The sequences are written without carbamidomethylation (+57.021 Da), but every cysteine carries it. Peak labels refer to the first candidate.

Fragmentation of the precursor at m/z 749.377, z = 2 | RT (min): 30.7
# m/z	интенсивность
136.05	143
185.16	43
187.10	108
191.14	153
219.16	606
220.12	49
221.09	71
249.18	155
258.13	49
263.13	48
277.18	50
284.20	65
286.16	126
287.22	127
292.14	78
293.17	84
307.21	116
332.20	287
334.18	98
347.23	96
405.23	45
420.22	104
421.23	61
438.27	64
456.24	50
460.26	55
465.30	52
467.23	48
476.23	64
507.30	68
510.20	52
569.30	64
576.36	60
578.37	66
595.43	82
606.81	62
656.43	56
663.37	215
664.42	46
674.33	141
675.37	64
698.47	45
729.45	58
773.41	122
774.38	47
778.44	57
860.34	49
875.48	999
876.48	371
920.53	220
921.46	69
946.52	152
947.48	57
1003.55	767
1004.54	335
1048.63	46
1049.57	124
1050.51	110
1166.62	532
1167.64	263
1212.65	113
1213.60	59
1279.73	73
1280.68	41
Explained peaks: 875.48 = y8 | 1003.55 = y10 | 219.16 = b2 | 1166.62 = y11 | 876.48 = y8 isotope | 1004.54 = y10 isotope | 332.20 = b3 | 1167.64 = y11 isotope | 663.37 = y6 | 191.14 = a2 | 946.52 = y9 | 136.05 = imm Y | 307.21 = y2 | 420.22 = y3 | 595.43 = a6 | 1279.73 = y12 | 438.27 = y8 2+ | 576.36 = y5 | 778.44 = y7 | 947.48 = y9 isotope | 467.23 = a4 | 664.42 = y6 isotope | 1280.68 = y12 isotope
Peptide: FALYGAPDSGVLCK (99%)
Chemical formula: C68H104N16O20S | Monoisotopic mass: 1496.7334 Da | Intensity explained: 63% | Backbone bonds with an ion: 10 of 13 | Source protein: DUF432 domain-containing protein (Nmar_0972, A9A3D6) | Organism: Nitrosopumilus maritimus | Observed mass: 1496.739 Da | Order taken from the database: F1-A2, G10-V11, C13-K14

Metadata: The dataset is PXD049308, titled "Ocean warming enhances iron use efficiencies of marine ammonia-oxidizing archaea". Biological source: Nitrosopumilus maritimus SCM1. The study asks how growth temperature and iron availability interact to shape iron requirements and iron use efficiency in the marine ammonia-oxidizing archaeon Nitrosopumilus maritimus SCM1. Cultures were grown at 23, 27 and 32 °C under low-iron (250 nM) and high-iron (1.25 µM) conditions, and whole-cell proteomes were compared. Sample details: strain: SCM1; material: whole cells; medium: trace metal clean medium with 1 mM ammonia. The digest was prepared with trypsin. Data were collected on Orbitrap Fusion. Fragment m/z values are accurate only to about 0.5.